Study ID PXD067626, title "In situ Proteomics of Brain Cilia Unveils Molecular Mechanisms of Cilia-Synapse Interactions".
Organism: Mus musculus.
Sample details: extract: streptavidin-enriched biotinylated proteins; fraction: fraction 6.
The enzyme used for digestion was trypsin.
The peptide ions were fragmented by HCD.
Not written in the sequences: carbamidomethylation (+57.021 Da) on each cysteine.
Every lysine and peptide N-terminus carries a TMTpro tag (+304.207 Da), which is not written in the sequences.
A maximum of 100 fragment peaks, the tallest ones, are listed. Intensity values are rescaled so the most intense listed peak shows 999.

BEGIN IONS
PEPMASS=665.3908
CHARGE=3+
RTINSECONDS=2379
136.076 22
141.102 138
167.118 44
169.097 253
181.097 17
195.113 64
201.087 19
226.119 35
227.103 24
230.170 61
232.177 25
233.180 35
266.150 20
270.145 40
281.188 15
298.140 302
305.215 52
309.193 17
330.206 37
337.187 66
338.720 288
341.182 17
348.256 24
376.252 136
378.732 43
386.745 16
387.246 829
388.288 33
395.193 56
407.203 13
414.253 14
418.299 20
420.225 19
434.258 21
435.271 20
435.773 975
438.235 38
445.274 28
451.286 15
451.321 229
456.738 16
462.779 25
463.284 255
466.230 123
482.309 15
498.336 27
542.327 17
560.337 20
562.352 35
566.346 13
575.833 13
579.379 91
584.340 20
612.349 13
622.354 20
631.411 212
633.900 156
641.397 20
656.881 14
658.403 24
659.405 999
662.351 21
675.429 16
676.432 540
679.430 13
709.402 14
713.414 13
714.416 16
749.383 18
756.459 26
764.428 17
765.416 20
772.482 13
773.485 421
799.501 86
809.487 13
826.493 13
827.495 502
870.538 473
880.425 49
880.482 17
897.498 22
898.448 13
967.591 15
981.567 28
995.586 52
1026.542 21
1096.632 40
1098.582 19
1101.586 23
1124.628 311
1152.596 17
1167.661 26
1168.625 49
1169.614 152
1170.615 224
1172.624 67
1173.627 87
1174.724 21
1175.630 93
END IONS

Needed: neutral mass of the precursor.
1993.151 Da, which is the difference m/z − 1.00728 multiplied by 3.

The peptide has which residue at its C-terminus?
Lysine (K).

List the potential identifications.
ASPVPAPAEPPPQK
Assignment confidence: 0.99

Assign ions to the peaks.
659.41: b4, 435.77: y5^2+, 387.25: y4^2+, 676.43: y3, 827.50: b6, 870.54: y5, 773.49: y4, 1124.63: b9, 298.14: internal-PAE, 338.72: y3^2+, 463.28: b2, 169.10: internal-PA, 451.32: y1, 631.41: a4, 141.10: internal-PA-CO, 376.25: b1, 466.23: internal-PAPAE, 579.38: y2, 799.50: a6, 337.19: internal-PAPA, 195.11: internal-PP, 395.19: internal-PAEP, 305.22: cleaved tag, 995.59: b8, 167.12: internal-PP-CO, 378.73: y4-NH3^2+, 1096.63: a9, 330.21: y3-NH3^2+, 226.12: internal-PQ, 562.35: y2-NH3, 981.57: y6-H2O, 445.27: b2-H2O, 756.46: b5, 1167.66: y8, 348.26: a1, 227.10: internal-EP, 560.34: b3, 266.15: internal-PAP, 584.34: y8^2+, 641.40: b4-H2O, 420.23: internal-PPPQ, 201.09: internal-AE, 542.33: b3-H2O, 967.59: a8, 709.40: y11-NH3^2+, 809.49: b6-H2O

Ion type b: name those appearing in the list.
b1, b2, b3, b4, b5, b6, b8 and b9.

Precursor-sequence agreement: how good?
Calc. m/z 665.3904, error +0.6 ppm.

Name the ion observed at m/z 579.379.
Identity of m/z 579.379: y2 - the last 2 residues (QK), charge 1+.